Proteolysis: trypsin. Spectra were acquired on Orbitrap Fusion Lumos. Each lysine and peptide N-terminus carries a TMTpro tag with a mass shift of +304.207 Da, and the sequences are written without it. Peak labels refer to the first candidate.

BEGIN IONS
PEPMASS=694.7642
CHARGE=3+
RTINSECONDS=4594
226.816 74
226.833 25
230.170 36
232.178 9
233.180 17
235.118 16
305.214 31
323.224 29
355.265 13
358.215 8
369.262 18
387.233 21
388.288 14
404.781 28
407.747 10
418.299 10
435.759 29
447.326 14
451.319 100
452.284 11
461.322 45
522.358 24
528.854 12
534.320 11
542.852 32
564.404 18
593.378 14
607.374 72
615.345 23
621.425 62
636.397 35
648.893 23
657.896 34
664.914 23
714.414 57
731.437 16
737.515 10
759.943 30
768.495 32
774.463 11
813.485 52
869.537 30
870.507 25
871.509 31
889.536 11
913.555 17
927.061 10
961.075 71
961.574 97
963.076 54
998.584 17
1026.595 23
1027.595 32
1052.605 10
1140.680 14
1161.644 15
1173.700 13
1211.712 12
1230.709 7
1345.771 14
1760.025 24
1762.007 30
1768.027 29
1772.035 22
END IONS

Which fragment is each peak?
y1+ +K: 451.32
y2+ +L: 564.40
y3+ +G: 621.43
y4+ +F: 768.50
y5+ +T: 869.54
y6+ +E: 998.58
y7+ +Y: 1161.64
y9+ +AL: 1345.77
b1+ +K: 737.52
b1++: 369.26
b2++ +A: 404.78
b3++ +L: 461.32
b4++ +Y: 542.85
b5++ +E: 607.37
b6++ +T: 657.90
b7++ +F: 731.44
b8++ +G: 759.94
b6-H2O++: 648.89
whole tag: 305.21

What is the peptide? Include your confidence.
* KALYETFGLK, probability 99%
Probably co-isolated: FYVVVNIAPHNAK (3+), giving y2+ 522.36, b2+ 615.35, y3+ 636.40, b3+ 714.41, b4+ 813.49, y5+ 870.51, b6+ 1026.60